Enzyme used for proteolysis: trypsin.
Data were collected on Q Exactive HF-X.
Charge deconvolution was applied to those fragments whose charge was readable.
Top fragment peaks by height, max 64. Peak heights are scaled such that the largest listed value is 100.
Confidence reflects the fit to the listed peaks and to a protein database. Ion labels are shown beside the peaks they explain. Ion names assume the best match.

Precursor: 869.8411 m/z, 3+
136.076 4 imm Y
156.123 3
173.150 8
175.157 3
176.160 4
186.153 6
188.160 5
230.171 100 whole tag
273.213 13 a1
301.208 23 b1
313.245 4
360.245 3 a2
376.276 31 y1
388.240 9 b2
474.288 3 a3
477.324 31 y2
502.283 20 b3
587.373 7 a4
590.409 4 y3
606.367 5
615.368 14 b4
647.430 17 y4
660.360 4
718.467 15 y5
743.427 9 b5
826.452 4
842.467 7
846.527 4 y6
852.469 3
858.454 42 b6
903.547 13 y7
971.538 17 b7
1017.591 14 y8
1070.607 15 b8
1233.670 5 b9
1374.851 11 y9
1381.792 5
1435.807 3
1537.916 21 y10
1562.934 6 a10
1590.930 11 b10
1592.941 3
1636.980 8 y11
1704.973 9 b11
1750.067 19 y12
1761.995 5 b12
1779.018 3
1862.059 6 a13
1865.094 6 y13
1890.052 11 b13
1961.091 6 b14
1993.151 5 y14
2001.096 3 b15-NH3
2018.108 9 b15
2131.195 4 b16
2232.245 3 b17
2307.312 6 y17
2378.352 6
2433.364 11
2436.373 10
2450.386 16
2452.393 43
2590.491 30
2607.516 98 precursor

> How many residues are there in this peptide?
The peptide has 18 residues.

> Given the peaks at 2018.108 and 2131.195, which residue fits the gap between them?
The step is 113.087; leucine or isoleucine (L/I) has residue mass 113.084 and matches it.

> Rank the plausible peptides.
(+229.16)-ASNLQDLVYK(+229.16)NGQAGITK(+229.16)
Probability correct: 99%
Other possibilities: nothing close